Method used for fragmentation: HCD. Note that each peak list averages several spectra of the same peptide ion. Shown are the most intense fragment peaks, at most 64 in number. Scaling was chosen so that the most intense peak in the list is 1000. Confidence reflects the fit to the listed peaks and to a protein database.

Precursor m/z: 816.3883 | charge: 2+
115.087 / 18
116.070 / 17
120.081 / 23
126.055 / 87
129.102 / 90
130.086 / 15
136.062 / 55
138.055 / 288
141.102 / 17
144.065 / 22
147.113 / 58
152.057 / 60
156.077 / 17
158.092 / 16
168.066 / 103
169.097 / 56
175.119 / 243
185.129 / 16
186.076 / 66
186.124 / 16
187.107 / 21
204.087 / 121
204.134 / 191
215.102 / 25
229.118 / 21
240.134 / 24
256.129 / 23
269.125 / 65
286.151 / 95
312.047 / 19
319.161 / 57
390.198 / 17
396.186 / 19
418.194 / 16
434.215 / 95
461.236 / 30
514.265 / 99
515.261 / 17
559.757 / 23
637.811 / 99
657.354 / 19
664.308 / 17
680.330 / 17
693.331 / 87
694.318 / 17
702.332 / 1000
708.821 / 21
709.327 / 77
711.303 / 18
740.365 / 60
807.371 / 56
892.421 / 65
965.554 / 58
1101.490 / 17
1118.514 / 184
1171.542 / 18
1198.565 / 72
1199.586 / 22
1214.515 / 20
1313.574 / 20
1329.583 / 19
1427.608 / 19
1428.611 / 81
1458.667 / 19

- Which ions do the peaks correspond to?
  175.119 y_1 | 434.215 y_3 | 664.308 y_5 | 892.421 y_7 | 1118.514 y_9 | 559.757 y_9++ | 637.811 y_10++ | 702.332 y_11++ | 229.118 b_2 | 514.265 b_4 | 740.365 b_6 | 1198.565 b_10 | 1329.583 b_11 | 158.092 y_1-NH3 | 286.151 y_2-NH3 | 1101.490 y_9-NH3 | 693.331 y_11-H2O++ | 515.261 b_4 isotope | 1199.586 b_10 isotope

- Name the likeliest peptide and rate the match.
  {"IDERPEEVTEMQR": 0.99}

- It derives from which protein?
  Transcription termination factor Rho (rho, P0AG30), residues 209 to 221.

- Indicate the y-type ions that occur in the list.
  y1, y3, y5, y7, y9, y10 and y11.

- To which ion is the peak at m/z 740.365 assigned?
  At m/z 740.365: b_6, corresponding to the first 6 residues (IDERPE), charge 1+.